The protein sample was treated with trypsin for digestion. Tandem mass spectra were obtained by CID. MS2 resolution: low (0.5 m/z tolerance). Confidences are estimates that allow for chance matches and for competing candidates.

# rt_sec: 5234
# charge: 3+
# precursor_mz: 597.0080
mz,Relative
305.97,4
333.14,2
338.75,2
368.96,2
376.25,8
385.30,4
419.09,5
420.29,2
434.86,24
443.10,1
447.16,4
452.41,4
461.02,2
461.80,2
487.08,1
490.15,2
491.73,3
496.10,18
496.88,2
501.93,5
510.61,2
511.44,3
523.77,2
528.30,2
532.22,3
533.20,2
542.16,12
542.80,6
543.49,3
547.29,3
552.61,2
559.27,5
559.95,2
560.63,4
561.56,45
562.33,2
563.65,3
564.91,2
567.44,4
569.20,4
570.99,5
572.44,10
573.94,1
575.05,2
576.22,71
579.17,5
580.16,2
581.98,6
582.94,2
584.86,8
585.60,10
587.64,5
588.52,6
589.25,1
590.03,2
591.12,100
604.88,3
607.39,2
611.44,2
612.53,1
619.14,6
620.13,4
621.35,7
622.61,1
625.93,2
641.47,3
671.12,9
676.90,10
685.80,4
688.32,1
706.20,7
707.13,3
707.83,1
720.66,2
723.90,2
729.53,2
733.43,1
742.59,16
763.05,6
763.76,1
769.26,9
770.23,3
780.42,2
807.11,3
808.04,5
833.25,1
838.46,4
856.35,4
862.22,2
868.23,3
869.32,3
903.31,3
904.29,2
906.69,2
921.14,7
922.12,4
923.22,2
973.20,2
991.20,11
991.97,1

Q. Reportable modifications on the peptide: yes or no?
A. Yes, specifically a TMT 6/10/11-plex tag on the N-terminus.

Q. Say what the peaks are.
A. y2 +MR at 305.97, y3 +I at 419.09, y4 +L at 532.22, y5 +S at 619.14, y6 +S at 706.20, b3 +[TMT6plex]-TLD at 559.27, b5 +PL at 769.26, b6^2 +V at 434.86, b8^2 +NT at 542.16, b9^2 +S at 585.60, b12^2 +SLI at 742.59, b11-H2O^2 at 676.90, precursor-H2O^3 at 591.12, y6+i at 707.13, b5+i at 770.23

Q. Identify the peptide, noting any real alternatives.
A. [TMT6plex]-TLDPLVNTSSLIMR [secure, 99%]

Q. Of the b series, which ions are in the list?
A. b3, b5, b6, b8, b9 and b12.